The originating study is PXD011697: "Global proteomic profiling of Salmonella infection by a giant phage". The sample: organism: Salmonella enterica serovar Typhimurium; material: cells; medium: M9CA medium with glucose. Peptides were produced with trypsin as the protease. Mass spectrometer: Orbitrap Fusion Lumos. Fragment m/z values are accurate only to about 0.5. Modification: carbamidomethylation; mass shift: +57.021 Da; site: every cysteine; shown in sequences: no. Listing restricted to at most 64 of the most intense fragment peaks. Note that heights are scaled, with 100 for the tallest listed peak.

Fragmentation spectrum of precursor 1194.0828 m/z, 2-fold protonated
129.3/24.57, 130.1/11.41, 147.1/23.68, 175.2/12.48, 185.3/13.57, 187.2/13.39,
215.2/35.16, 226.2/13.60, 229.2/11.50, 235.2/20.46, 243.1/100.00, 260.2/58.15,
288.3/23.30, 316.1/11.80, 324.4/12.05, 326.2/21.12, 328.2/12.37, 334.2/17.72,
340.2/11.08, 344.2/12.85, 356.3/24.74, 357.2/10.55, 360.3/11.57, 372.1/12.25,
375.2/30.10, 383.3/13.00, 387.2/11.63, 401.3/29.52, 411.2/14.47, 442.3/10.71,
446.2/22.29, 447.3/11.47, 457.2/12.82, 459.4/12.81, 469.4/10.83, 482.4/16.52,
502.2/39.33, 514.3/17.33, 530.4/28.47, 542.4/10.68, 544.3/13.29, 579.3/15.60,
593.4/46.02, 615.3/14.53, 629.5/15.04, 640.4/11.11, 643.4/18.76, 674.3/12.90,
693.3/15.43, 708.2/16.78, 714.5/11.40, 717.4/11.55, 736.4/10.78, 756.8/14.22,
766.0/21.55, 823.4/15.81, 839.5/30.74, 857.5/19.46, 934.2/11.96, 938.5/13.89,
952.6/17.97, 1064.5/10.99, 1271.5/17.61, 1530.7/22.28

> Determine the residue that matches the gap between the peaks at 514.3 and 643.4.
The separation is 129.1, consistent with glutamate (E) at residue mass 129.0.

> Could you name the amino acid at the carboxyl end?
Lysine, K.

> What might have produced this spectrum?
LEITGEVDPHTGWIMDFADLK
Assignment confidence: 99%

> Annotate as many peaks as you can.
147.1 (y1), 260.2 (y2), 375.2 (y3), 446.2 (y4), 593.4 (y5), 708.2 (y6), 839.5 (y7), 952.6 (y8), 717.4 (y12^2), 823.4 (y14^2), 243.1 (b2), 356.3 (b3), 457.2 (b4), 514.3 (b5), 643.4 (b6), 857.5 (b8), 215.2 (a2), 328.2 (a3), 615.3 (a6), 714.5 (a7), 766.0 (y13^2 or b14-18^2), 1530.7 (y13 or b14-18)